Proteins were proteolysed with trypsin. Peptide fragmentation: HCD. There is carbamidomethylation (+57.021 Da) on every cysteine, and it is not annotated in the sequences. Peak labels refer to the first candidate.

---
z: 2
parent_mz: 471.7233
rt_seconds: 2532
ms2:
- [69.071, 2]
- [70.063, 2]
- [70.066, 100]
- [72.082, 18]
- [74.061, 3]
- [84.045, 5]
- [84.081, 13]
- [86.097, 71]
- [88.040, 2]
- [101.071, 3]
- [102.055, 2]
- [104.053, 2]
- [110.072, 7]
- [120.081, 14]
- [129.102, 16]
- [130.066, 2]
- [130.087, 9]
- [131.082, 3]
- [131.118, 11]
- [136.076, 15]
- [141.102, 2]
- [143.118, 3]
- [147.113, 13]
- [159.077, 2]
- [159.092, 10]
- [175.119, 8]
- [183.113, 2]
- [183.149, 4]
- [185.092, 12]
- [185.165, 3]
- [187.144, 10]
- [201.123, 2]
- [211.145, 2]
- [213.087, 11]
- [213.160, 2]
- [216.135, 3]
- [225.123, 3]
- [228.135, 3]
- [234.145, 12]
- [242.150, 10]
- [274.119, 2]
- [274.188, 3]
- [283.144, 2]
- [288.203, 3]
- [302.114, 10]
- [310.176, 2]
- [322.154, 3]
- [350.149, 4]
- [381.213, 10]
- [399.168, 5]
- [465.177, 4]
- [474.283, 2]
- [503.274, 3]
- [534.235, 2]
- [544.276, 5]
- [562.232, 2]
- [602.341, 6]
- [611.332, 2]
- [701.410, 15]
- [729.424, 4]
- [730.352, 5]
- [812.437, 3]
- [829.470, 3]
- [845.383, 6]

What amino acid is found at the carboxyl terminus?
K = lysine.

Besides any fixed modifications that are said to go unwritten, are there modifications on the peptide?
No, nothing to report.

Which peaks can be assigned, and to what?
  147.113 y1 +K
  234.145 y2 +S
  381.213 y3 +F
  544.276 y4 +Y
  730.352 y5 +W
  845.383 y6 +D
  213.087 b2 +PD
  399.168 b3 +W
  562.232 b4 +Y
  129.102 y1-H2O
  130.087 y1-NH3
  216.135 y2-H2O
  185.092 a2
  534.235 a4
  274.119 DW-CO internal
  302.114 DW internal
  322.154 WY-CO internal
  350.149 WY internal
  465.177 DWY internal
  70.066 P immonium
  84.081 K-NH3 immonium
  88.040 D immonium
  120.081 F immonium
  136.076 Y immonium
  159.092 W immonium

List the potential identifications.
PDWYFSK (confidence 99%)

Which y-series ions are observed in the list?
y1, y2, y3, y4, y5 and y6.

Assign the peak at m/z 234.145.
m/z 234.145: y2, the last 2 residues (SK), charge 1+.